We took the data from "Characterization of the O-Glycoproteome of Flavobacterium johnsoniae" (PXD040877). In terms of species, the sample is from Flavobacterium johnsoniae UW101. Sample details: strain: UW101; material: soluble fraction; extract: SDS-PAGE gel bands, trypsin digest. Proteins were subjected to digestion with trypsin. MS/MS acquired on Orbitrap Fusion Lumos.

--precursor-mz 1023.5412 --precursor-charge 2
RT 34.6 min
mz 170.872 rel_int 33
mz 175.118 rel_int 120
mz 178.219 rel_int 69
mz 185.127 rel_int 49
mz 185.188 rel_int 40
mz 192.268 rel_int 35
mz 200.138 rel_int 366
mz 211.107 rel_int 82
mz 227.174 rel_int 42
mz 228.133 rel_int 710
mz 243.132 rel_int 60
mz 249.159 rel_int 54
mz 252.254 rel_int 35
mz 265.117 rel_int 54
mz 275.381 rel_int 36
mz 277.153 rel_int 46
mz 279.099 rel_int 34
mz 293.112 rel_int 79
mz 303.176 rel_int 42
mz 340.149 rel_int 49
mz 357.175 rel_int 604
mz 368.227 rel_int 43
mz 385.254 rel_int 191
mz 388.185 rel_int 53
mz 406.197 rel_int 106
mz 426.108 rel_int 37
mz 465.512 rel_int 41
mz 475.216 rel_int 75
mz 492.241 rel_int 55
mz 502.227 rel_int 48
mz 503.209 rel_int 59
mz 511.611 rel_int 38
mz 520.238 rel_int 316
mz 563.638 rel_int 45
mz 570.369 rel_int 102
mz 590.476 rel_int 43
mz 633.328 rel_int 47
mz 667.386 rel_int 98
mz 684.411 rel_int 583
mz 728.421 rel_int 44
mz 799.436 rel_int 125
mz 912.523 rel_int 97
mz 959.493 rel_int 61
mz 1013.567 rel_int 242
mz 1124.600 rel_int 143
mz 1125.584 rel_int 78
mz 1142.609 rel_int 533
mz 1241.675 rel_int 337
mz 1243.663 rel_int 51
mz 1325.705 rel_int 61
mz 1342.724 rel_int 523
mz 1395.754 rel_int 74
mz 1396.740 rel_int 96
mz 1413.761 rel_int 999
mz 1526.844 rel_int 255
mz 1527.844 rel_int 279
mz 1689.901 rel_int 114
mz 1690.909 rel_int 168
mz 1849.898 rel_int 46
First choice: NLEYIATVETIDNGKPIR
Est. probability: 99%
Other possibilities: nothing close
Mods: none
Elemental formula: C90H148N24O30
Backbone bonds with an ion: 14 of 17
Protein match: Aldehyde dehydrogenase (Fjoh_2967, A5FFM7)
Position in protein: 89-106
Taxon: Flavobacterium johnsoniae
Precursor neutral mass: 2045.068 Da
Order not fixed by the main ion series: N1-L2, G14-K15, P16-I17
Fragment annotation:
y(1) 175.118
internal-IA 185.127
a(2) 200.138
b(2)-17 211.107
b(2) 228.133
internal-LE 243.132
internal-YI-28 249.159
internal-EY-28 265.117
internal-YI 277.153
internal-EY 293.112
b(3)-17 340.149
b(3) 357.175
y(3)-17 368.227
y(3) 385.254
internal-LEY-18 388.185
internal-LEY 406.197
a(4) 492.241
b(4)-18 502.227
b(4)-17 503.209
b(4) 520.238
y(5) 570.369
y(6)-17 667.386
y(6) 684.411
y(7) 799.436
y(8) 912.523
y(9) 1013.567
y(10)-18 1124.600
y(10)-17 1125.584
y(10) 1142.609
y(11) 1241.675
y(12)-17 1325.705
y(12) 1342.724
y(13)-18 1395.754
y(13)-17 1396.740
y(13) 1413.761
y(14) 1526.844
y(14) iso1 1527.844
y(15) 1689.901
y(15) iso1 1690.909